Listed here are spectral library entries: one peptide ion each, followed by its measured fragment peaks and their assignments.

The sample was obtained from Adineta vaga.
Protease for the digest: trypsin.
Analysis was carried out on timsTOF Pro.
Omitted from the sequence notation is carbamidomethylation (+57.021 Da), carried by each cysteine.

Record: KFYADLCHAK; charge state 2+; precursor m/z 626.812
209.107	5	?
259.143	9	b2-NH3+
281.040	5	?
298.096	6	internal-CH
338.183	7	y3-NH3+
355.210	17	y3+
382.175	12	internal-FYA
411.234	8	a3+
421.223	12	b3-H2O+
439.233	11	b3+
462.193	6	?
508.255	11	?
510.274	5	b4+
515.241	21	y4+
515.272	5	?
518.245	5	b8++
518.742	6	b8++ M+1
518.780	5	?
527.742	6	?
539.762	7	?
540.266	8	?
553.758	7	b9++
554.262	10	?
563.760	6	?
563.792	5	?
581.299	8	?
597.246	12	?
609.303	7	?
610.791	5	?
617.808	6	parent-H2O++
618.296	10	parent-NH3++
618.803	19	?
628.446	7	?
628.856	6	?
640.286	8	?
669.399	6	?
704.392	5	?
726.319	6	y6-NH3+
732.312	10	?
738.374	7	b6+
743.351	28	y6+
760.309	10	?
763.312	7	?
804.355	7	?
814.387	58	y7+
815.423	7	?
816.388	7	?
818.479	9	?
849.343	5	?
870.417	6	a7+
879.379	7	?
889.376	7	?
898.384	5	?
898.405	6	b7+
898.421	8	?
907.382	15	?
916.540	10	?
960.433	7	y8-NH3+
977.451	100	y8+
991.475	5	?
1035.468	5	b8+
1036.472	6	b8+ M+1
1106.520	5	b9+
1124.522	46	y9+
Chance of being right: 99%

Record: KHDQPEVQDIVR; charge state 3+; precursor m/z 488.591
231.126	9	?
257.163	4	y2-NH3+
263.076	3	?
266.160	7	b2+
274.186	6	y2+
281.142	6	?
295.143	3	b5-NH3++
343.161	3	internal-VQD
346.165	6	?
352.235	3	?
354.179	12	?
359.668	3	?
360.663	5	?
363.175	4	b3-H2O+
368.177	18	b6++
381.149	3	internal-HDQ
386.191	7	?
387.273	23	y3+
388.270	3	?
394.215	4	?
395.680	3	?
403.715	7	?
404.211	5	?
409.151	3	?
427.227	3	?
467.287	3	?
476.198	3	?
478.263	4	y8++
485.277	4	y4-NH3+
492.220	14	b4-NH3+
492.258	7	?
502.300	61	y4+
509.247	46	b4+
512.287	3	?
522.252	4	?
539.761	3	?
545.257	3	?
563.295	3	?
594.281	4	?
607.253	7	?
607.307	4	?
613.332	35	y5-NH3+
620.280	7	?
630.357	100	y5+
631.328	3	?
639.308	3	?
694.382	3	?
700.306	4	?
707.349	7	a6+
712.399	4	y6-NH3+
717.336	3	b6-H2O+
718.321	6	b6-NH3+
720.316	3	?
729.424	57	y6+
735.345	41	b6+
739.409	3	?
817.384	4	b7-NH3+
823.435	4	?
834.409	18	b7+
840.457	7	y7-H2O+
841.448	17	y7-NH3+
858.467	5	y7+
859.475	5	y7+ M+1
955.512	8	y8+
Chance of being right: 99%

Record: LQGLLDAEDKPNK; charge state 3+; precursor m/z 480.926
227.067	6	?
244.128	8	y2-NH3+
254.149	7	?
261.157	15	y2+
276.209	8	?
277.183	6	?
281.168	6	?
299.170	16	b3+
314.666	7	?
321.120	5	?
323.173	9	?
342.203	11	internal-LLD
358.209	40	y3+
384.254	6	?
388.256	5	?
399.222	13	internal-GLLD
401.208	25	y7++
431.145	8	?
459.224	9	?
459.722	11	?
460.128	5	?
463.907	8	?
464.252	6	?
470.176	5	?
471.204	7	?
473.232	6	?
486.304	16	y4+
497.747	5	?
509.276	17	?
510.257	10	?
514.259	11	?
515.772	17	?
527.281	9	?
545.228	6	?
559.234	11	?
572.804	5	?
575.241	5	?
583.311	6	y5-H2O+
584.305	7	y5-NH3+
591.797	10	y11-NH3++
600.313	22	y11++
600.818	37	?
601.300	8	?
601.330	34	y5+
613.811	8	?
616.795	6	?
621.248	6	?
651.390	6	?
655.344	16	y12-H2O++
656.336	28	?
664.342	6	y12++
671.795	6	?
730.370	53	y6+
731.357	6	?
732.381	11	?
801.406	54	y7+
802.420	19	?
803.410	8	?
811.395	7	?
847.430	6	?
898.430	7	y8-H2O+
899.422	18	y8-NH3+
916.435	100	y8+
1029.518	13	y9+
Chance of being right: 99%

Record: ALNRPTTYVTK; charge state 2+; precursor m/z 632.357
248.161	43	y2+
337.155	7	?
347.228	12	y3+
368.680	9	?
368.711	9	b7-H2O++
407.219	6	?
409.730	6	?
436.733	7	?
445.250	13	?
451.249	6	?
452.244	7	?
455.271	29	b4+
459.248	19	b8++
460.260	10	?
464.748	7	?
486.282	7	?
497.257	8	?
508.782	11	b9++
541.277	8	?
559.305	24	b10++
559.799	9	?
568.315	7	?
575.299	7	?
593.319	7	?
602.847	7	?
610.851	16	?
611.342	24	y5+
614.837	11	?
622.771	16	?
623.352	14	parent-H2O++
623.854	32	parent-NH3++
625.275	48	?
634.290	7	?
635.210	7	?
661.331	8	?
663.339	10	internal-PTTYVT
664.256	6	?
726.425	23	a7+
728.310	9	?
736.349	16	?
737.418	16	?
754.420	56	b7+
755.410	10	?
767.883	7	?
799.455	8	?
800.449	12	?
809.445	8	y7+
832.459	7	?
845.461	7	?
873.454	11	?
881.415	10	?
889.487	39	a8+
890.503	7	?
917.484	100	b8+
918.527	7	?
972.408	10	?
981.431	7	?
988.557	62	a9+
1016.550	89	b9+
1038.573	7	?
1063.562	10	?
1080.578	12	?
1117.602	31	b10+
1118.581	8	?
Chance of being right: 99%

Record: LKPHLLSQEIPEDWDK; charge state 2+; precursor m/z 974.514
262.143	8	y2+
382.211	5	?
392.230	5	?
411.186	5	?
430.208	4	y3-H2O+
448.220	11	y3+
458.227	6	internal-LSQE
461.291	8	internal-PHLL
476.301	5	b4+
498.232	5	?
528.211	13	internal-PEDW
563.227	5	?
563.246	17	y4+
572.360	6	b5-NH3+
577.809	4	?
589.380	13	b5+
613.308	5	?
617.390	7	?
643.235	9	internal-PEDWD
658.370	13	?
688.287	4	?
692.286	7	y5+
702.467	17	b6+
728.356	5	y12-NH3++
771.332	7	y6-H2O+
786.895	10	?
789.342	90	y6+
790.495	7	?
805.411	18	?
845.424	7	?
853.924	100	y14++
854.397	6	?
855.445	4	?
855.898	7	?
863.455	5	?
883.960	5	?
892.964	8	?
901.460	7	b15++
901.963	10	b15++ M+1
902.486	7	?
902.534	5	?
902.968	10	?
917.989	4	?
918.480	6	?
918.507	12	?
918.966	7	?
923.920	7	?
924.443	9	?
946.958	5	?
966.008	12	parent-NH3++
966.498	8	?
967.488	5	?
976.967	9	?
977.485	5	?
977.548	7	?
1031.471	6	y8+
1132.686	4	?
1159.529	5	y9+
1159.682	22	b10+
1246.575	10	y10+
1247.560	8	?
1359.643	7	y11+
1360.640	9	y11+ M+1
1501.808	5	?
Chance of being right: 99%